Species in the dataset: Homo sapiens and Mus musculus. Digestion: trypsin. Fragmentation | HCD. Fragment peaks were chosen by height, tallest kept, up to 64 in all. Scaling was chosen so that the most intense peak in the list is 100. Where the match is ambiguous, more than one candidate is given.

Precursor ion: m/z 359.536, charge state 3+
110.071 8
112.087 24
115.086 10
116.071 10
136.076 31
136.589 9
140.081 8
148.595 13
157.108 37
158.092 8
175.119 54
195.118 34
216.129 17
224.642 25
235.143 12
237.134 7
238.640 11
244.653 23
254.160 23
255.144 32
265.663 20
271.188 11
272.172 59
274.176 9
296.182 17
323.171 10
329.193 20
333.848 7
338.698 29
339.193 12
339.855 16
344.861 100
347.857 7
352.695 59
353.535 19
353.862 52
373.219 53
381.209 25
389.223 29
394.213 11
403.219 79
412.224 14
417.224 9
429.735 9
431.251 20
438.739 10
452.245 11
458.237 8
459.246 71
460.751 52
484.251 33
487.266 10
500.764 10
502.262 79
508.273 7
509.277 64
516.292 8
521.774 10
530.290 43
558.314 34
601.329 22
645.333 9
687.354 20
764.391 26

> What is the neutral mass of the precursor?
With 1.00728 as the proton mass, (m/z − 1.00728) × 3 = 1075.586 Da.

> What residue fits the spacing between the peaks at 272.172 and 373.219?
The match is threonine (T): gap 101.047, residue mass 101.048.

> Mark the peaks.
b6 2+ 403.219
y4 502.262
b3-NH3 459.246
b5 2+ 352.695
y2 272.172
y1 175.119
y3 373.219
y7 2+ 460.751
p-NH3 3+ 353.862
b2 2+ 157.108
b4-NH3 558.314
y4-H2O 484.251
y2-NH3 255.144
immonium Y 136.076
y6 764.391
immonium R-NH3 112.087
y2-H2O 254.160
y5 601.329
b5-NH3 687.354
p-H2O 3+ 353.535
b2-NH3 296.182
b2-NH3 2+ 148.595
b3 2+ 238.640
b6-H2O 2+ 394.213
y2 2+ 136.589
y1-NH3 158.092

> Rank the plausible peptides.
RRYVETPR
Confidence: confident, 99%
Other candidates: none found